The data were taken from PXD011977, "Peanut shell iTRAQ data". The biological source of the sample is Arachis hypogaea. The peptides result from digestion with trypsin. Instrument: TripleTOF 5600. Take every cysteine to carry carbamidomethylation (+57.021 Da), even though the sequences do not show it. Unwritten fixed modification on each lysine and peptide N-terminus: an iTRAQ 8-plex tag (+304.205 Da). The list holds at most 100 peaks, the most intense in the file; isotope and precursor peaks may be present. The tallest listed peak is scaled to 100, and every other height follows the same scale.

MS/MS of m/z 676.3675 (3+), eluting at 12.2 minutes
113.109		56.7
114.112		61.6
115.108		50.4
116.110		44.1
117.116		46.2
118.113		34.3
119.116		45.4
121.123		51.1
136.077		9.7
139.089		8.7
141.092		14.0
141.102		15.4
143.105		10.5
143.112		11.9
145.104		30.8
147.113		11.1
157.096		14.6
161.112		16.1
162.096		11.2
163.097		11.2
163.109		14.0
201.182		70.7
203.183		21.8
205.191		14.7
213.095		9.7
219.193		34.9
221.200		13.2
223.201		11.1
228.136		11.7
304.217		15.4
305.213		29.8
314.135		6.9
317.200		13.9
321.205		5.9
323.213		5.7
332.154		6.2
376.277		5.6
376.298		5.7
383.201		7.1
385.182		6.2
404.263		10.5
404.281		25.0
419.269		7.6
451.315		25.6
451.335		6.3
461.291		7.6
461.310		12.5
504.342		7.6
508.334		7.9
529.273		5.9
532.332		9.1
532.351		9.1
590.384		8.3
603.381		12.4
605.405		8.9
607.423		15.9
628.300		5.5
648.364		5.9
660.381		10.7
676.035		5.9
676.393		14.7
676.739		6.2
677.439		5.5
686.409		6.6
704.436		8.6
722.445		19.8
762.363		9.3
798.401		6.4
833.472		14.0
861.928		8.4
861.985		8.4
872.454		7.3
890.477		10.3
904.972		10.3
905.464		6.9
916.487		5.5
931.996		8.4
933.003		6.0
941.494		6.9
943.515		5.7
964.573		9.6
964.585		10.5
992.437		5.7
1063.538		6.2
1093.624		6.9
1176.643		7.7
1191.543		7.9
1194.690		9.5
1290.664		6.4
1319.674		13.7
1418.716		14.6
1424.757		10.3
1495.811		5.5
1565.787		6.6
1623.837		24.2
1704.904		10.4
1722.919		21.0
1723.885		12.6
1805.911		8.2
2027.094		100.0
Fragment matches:
m/z 114.112: tag reporter
m/z 113.109: tag reporter
m/z 115.108: tag reporter
m/z 117.116: tag reporter
m/z 119.116: tag reporter
m/z 116.110: tag reporter
m/z 118.113: tag reporter
m/z 305.213: whole tag
m/z 451.315: y1
m/z 404.281: b1
m/z 1623.837: y12
m/z 722.445: y3
m/z 607.423: y2
m/z 304.217: y2(2+)
m/z 833.472: b6
m/z 461.310: b2
m/z 603.381: b4
m/z 1424.757: y9
m/z 964.573: y5
m/z 532.332: b3
m/z 704.436: b5
m/z 590.384: y2-NH3
m/z 1176.643: b9
m/z 504.342: a3
m/z 1093.624: y6
m/z 686.409: b5-H2O
m/z 1063.538: b8
m/z 1495.811: y10
m/z 916.487: b7-H2O
Peptide: VGAATETELEDRK, probability 0.99
Chemical formula: C72[13C]14H147N23[15N]2O30
Calculated monoisotopic mass: 2026.1156 Da
Error: -17.2 ppm
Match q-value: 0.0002
Residues whose order the peaks leave open: none